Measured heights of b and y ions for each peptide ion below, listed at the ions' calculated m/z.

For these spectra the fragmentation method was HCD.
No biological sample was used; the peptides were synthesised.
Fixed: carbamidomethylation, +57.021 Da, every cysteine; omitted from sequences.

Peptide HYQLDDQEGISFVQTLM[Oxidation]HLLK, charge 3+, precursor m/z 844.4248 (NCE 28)
147.113 30 <y1>
260.197 30 <y2>
301.130 78 <b2>
373.281 15 <y3>
386.667 7 <b6^2>
429.188 19 <b3>
436.257 7 <y7^2>
500.286 15 <y8^2>
510.340 30 <y4>
515.217 30 <b8^2>
542.272 26 <b4>
543.728 59 <b9^2>
549.821 26 <y9^2>
600.270 41 <b10^2>
623.355 19 <y10^2>
643.786 41 <b11^2>
657.299 19 <b5>
657.375 19 <y5>
666.871 48 <y11^2>
717.320 7 <b12^2>
751.924 15 <y13^2>
766.854 15 <b13^2>
770.459 33 <y6>
772.326 26 <b6>
816.445 7 <y14^2>
871.507 78 <y7>
880.474 7 <y15^2>
881.408 11 <b15^2>
900.385 33 <b7>
937.988 7 <y16^2>
995.501 15 <y17^2>
999.566 93 <y8>
1029.427 41 <b8>
1052.043 22 <y18^2>
1079.997 11 <b18^2>
1086.449 100 <b9>
1098.634 52 <y9>
1116.073 33 <y19^2>
1136.539 15 <b19^2>
1193.081 22 <b20^2>
1197.604 22 <y20^2>
1199.533 48 <b10>
1245.702 26 <y10>
1286.565 22 <b11>
1332.734 48 <y11>
1433.633 11 <b12>
1532.702 7 <b13>

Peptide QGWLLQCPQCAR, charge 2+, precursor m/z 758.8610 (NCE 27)
175.119 6 <y1>
186.087 10 <b2>
246.156 3 <y2>
372.167 44 <b3>
406.187 8 <y3>
460.197 2 <y7^2>
485.251 18 <b4>
516.739 8 <y8^2>
534.245 2 <y4>
573.281 2 <y9^2>
598.335 6 <b5>
631.298 72 <y5>
666.321 5 <y10^2>
726.393 7 <b6>
791.329 85 <y6>
886.424 2 <b7>
919.387 100 <y7>
1032.471 82 <y8>
1145.555 45 <y9>
1331.635 6 <y10>
1388.656 2 <y11>

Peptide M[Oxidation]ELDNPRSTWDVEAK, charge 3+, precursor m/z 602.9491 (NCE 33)
147.113 53 <y1>
218.150 100 <y2>
277.085 27 <b2>
347.193 16 <y3>
390.169 15 <b3>
446.261 38 <y4>
505.196 3 <b4>
546.278 4 <y9^2>
561.288 14 <y5>
594.804 52 <y10^2>
651.826 51 <y11^2>
681.293 9 <b11^2>
709.339 85 <y12^2>
747.367 8 <y6>
765.881 81 <y13^2>
830.402 25 <y14^2>
848.415 3 <y7>
935.447 7 <y8>
1060.473 2 <b9>
1091.548 2 <y9>
1361.579 2 <b11>

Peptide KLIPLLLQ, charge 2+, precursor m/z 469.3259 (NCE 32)
147.076 100 <y1>
242.186 5 <b2>
260.160 35 <y2>
355.270 40 <b3>
373.245 3 <y3>
452.323 6 <b4>
565.407 40 <b5>
583.381 16 <y5>
678.491 69 <b6>
791.575 23 <b7>

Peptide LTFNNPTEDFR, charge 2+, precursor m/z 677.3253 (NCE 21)
175.119 6 <y1>
215.139 19 <b2>
322.187 29 <y2>
362.207 2 <b3>
382.682 2 <y6^2>
437.214 13 <y3>
439.704 3 <y7^2>
476.250 11 <b4>
496.725 2 <y8^2>
566.257 8 <y4>
570.259 65 <y9^2>
590.293 31 <b5>
620.783 22 <y10^2>
667.305 6 <y5>
687.346 1 <b6>
764.357 100 <y6>
788.394 1 <b7>
878.400 29 <y7>
917.436 2 <b8>
992.443 26 <y8>
1032.463 10 <b9>
1139.512 24 <y9>
1240.559 3 <y10>

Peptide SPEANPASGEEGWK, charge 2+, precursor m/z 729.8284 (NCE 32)
147.113 18 <y1>
185.092 21 <b2>
314.135 29 <b3>
333.192 5 <y2>
385.172 15 <b4>
390.214 10 <y3>
480.725 7 <y9^2>
499.215 16 <b5>
519.256 11 <y4>
648.299 5 <y5>
686.312 8 <y13^2>
705.320 12 <y6>
792.352 19 <y7>
863.389 10 <y8>
960.442 100 <y9>
1074.485 21 <y10>
1145.522 16 <y11>
1274.565 9 <y12>

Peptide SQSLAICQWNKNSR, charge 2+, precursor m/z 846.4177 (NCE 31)
175.119 6 <y1>
216.098 40 <b2>
262.151 7 <y2>
303.130 28 <b3>
376.194 16 <y3>
416.214 6 <b4>
487.251 21 <b5>
504.289 10 <y4>
546.754 12 <y8^2>
600.335 8 <b6>
603.296 15 <y9^2>
618.332 21 <y5>
638.814 21 <y10^2>
695.356 20 <y11^2>
738.872 39 <y12^2>
760.366 1 <b7>
802.902 3 <y13^2>
804.411 29 <y6>
888.424 2 <b8>
932.470 25 <y7>
1074.504 3 <b9>
1092.500 100 <y8>
1188.547 7 <b10>
1205.584 63 <y9>
1276.621 61 <y10>
1389.706 10 <y11>
1430.685 1 <b12>
1476.738 26 <y12>
1517.717 2 <b13>

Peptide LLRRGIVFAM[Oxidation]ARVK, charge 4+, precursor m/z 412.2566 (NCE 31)
147.113 13 <y1>
227.175 2 <b2>
237.163 4 <y4^2>
246.181 4 <y2>
270.192 6 <b4^2>
298.703 3 <b5^2>
310.681 5 <y5^2>
346.200 3 <y6^2>
355.245 12 <b6^2>
402.282 9 <y3>
404.779 85 <b7^2>
419.734 6 <y7^2>
467.615 45 <b12^3>
469.268 3 <y8^2>
473.319 42 <y4>
473.950 5 <y12^3>
478.314 100 <b8^2>
500.638 5 <b13^3>
513.832 80 <b9^2>
587.350 3 <b10^2>
620.355 10 <y5>
622.868 1 <b11^2>
691.392 4 <y6>
838.460 2 <y7>

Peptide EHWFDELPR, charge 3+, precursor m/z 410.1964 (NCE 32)
136.589 6 <y2^2>
175.119 40 <y1>
193.132 1 <y3^2>
267.109 30 <b2>
272.172 100 <y2>
385.256 25 <y3>
453.188 26 <b3>
514.298 16 <y4>
600.257 3 <b4>
629.325 7 <y5>
715.283 7 <b5>
844.326 6 <b6>